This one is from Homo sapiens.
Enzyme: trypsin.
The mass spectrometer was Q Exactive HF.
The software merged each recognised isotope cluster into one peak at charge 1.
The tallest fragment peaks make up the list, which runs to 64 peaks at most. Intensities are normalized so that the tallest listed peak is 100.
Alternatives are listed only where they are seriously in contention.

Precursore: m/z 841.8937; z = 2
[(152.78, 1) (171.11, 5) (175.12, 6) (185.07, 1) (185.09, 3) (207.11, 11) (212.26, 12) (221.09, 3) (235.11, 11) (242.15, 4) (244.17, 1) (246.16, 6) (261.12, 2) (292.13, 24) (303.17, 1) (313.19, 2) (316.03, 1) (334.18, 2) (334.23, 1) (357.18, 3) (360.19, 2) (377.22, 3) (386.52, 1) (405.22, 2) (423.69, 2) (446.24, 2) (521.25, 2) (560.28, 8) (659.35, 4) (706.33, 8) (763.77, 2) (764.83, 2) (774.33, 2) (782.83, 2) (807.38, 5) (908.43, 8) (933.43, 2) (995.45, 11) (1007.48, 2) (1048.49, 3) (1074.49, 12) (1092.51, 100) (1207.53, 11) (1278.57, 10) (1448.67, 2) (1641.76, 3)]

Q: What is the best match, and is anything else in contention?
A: AYGLADPSTTGQMSGAR, probability 0.99

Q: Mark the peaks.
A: {"175.12": "y1+", "246.16": "y2+", "303.17": "y3+", "521.25": "y5+", "706.33": "y7+", "807.38": "y8+", "908.43": "y9+", "995.45": "y10+", "1092.51": "y11+", "1207.53": "y12+", "1278.57": "y13+", "1448.67": "y15+", "235.11": "b2+", "292.13": "b3+", "405.22": "b4+", "1074.49": "y11-H2O+", "207.11": "a2+", "377.22": "a4+", "171.11": "int. GL", "185.09": "int. PS", "221.09": "int. YG", "242.15": "int. GLA"}

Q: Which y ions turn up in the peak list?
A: y1, y2, y3, y5, y7, y8, y9, y10, y11, y12, y13 and y15.